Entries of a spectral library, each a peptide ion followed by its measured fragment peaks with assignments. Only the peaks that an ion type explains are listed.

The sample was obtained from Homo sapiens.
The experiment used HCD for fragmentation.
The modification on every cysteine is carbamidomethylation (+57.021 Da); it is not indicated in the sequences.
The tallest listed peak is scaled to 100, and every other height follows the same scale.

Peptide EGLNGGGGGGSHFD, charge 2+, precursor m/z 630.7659
[169.06,6] [b(2)-H2O] [187.07,27] [b(2)] [228.13,8] [internal-LN] [281.11,6] [y(2)] [282.14,15] [b(3)-H2O]
[300.16,8] [b(3)] [396.19,21] [b(4)-H2O] [397.17,5] [b(4)-NH3] [414.20,7] [b(4)] [418.17,5] [y(3)]
[453.21,29] [b(5)-H2O] [472.68,5] [y(11)-NH3 2+] [481.19,14] [y(11) 2+] [505.21,11] [y(4)] [511.22,4] [b(6)-NH3]
[529.22,8] [y(12)-NH3 2+] [537.73,15] [y(12) 2+] [562.22,13] [y(5)] [564.25,7] [b(13) 2+] [566.25,5] [y(13) 2+]
[619.25,29] [y(6)] [621.76,33] [precursor-H2O 2+] [622.26,48] [precursor-NH3 2+] [624.27,7] [b(8)-H2O] [676.27,39] [y(7)]
[733.29,76] [y(8)] [790.31,57] [y(9)] [847.33,100] [y(10)] [944.36,15] [y(11)-NH3] [961.37,54] [y(11)]
[962.39,31] [b(12)-H2O]
Confidence: firm, 99%

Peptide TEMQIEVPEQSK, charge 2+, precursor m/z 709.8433
[203.10,13] [a(2)] [231.10,43] [b(2)] [234.15,3] [y(2)] [260.11,26] [internal-MQ] [355.16,4] [internal-PEQ]
[362.14,4] [b(3)] [362.20,10] [y(3)] [490.19,13] [b(4)] [520.27,11] [y(9)-H2O 2+] [570.28,4] [y(5)-H2O]
[585.27,4] [b(5)-H2O] [588.30,100] [y(5)] [603.28,5] [b(5)] [687.36,17] [y(6)] [798.40,4] [y(7)-H2O]
[816.41,41] [y(7)] [929.50,45] [y(8)] [1040.53,5] [y(9)-NH3] [1057.56,5] [y(9)] [1188.60,4] [y(10)]
Confidence: firm, 99%

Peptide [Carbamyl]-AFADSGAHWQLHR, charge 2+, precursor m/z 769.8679
[110.07,34] [imm. H] [115.05,4] [b(1)] [120.08,100] [imm. F] [175.12,41] [y(1)] [187.07,3] [internal-AD]
[191.12,18] [internal-FA-CO] [219.11,17] [internal-FA] [262.12,39] [b(2)] [312.18,23] [y(2)] [333.16,10] [b(3)]
[334.14,16] [internal-FAD] [425.26,17] [y(3)] [438.74,21] [y(6) 2+] [448.19,5] [b(4)] [502.77,6] [y(8) 2+]
[546.28,27] [y(9) 2+] [553.32,27] [y(4)] [574.23,6] [b(6)-H2O] [603.80,10] [y(10) 2+] [639.32,13] [y(11) 2+]
[712.85,15] [y(12) 2+] [722.38,4] [y(5)-NH3] [739.41,49] [y(5)] [761.35,8] [precursor-NH3 2+] [800.34,4] [b(8)]
[859.44,3] [y(6)-NH3] [876.47,37] [y(6)] [947.50,9] [y(7)] [1004.53,25] [y(8)] [1074.53,3] [y(9)-NH3]
[1091.56,29] [y(9)] [1189.56,4] [y(10)-NH3] [1206.59,36] [y(10)] [1277.62,24] [y(11)]
Confidence: firm, 99%

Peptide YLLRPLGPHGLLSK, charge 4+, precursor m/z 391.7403
[110.07,4] [imm. H] [129.10,15] [y(1)-H2O] [130.09,9] [y(1)-NH3] [136.08,100] [imm. Y] [147.11,13] [y(1)]
[173.13,1] [internal-LS-CO] [201.12,2] [internal-LS] [216.13,2] [y(2)-H2O] [234.14,5] [y(2)] [249.16,14] [a(2)]
[270.19,1] [internal-LR] [277.15,2] [b(2)] [347.23,1] [y(3)] [376.23,2] [y(7) 2+] [404.74,2] [y(8) 2+]
[429.93,30] [y(12) 3+] [467.63,31] [y(13) 3+] [509.81,3] [y(10) 2+] [517.33,6] [y(5)] [644.40,1] [y(12) 2+]
[654.40,3] [y(6)]
Confidence: firm, 99%